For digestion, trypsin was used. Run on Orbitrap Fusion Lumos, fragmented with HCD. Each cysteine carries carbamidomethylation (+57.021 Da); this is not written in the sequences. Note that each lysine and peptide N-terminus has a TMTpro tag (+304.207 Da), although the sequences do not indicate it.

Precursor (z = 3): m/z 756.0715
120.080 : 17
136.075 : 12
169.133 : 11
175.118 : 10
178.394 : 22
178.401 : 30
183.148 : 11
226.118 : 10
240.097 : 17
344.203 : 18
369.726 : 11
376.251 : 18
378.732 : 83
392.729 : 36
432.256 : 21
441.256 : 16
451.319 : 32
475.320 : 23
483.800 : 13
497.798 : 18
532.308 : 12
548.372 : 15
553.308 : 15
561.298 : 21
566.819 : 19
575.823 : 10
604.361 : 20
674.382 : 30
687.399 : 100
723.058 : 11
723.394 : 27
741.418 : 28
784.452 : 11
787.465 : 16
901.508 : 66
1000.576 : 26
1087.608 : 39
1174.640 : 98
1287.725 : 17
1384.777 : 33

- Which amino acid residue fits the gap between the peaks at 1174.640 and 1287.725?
  Gap of 113.085 observed, consistent with residue mass 113.084 for leucine or isoleucine (L/I).

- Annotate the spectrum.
  y1 +R at 175.118, y4 +GLS at 432.256, y5 +E at 561.298, y6 +L at 674.382, y7 +L at 787.465, y8 +N at 901.508, y9 +V at 1000.576, y10 +S at 1087.608, y11 +S at 1174.640, y12 +L at 1287.725, y13 +P at 1384.777, y14 2+ +P at 741.418, b1 +A at 376.251, b2 +V at 475.320, b3 +E at 604.361, b4-H3PO4 at 687.399, b5-H3PO4 at 784.452

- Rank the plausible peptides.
  AVET[Phospho]PPLSSVNLLEGLSR
Conf.: 99%

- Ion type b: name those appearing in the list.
  b1, b2 and b3.

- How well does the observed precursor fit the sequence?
  Since the calculated m/z is 756.0720, the error works out to -0.7 ppm.

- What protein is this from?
  GTPase-activating protein and VPS9 domain-containing protein 1 (GAPVD1, Q14C86), residues 387 to 404.

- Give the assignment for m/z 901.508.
  m/z: 901.508 | Ion: y8 | Description: the last 8 residues (NLLEGLSR), charge 1+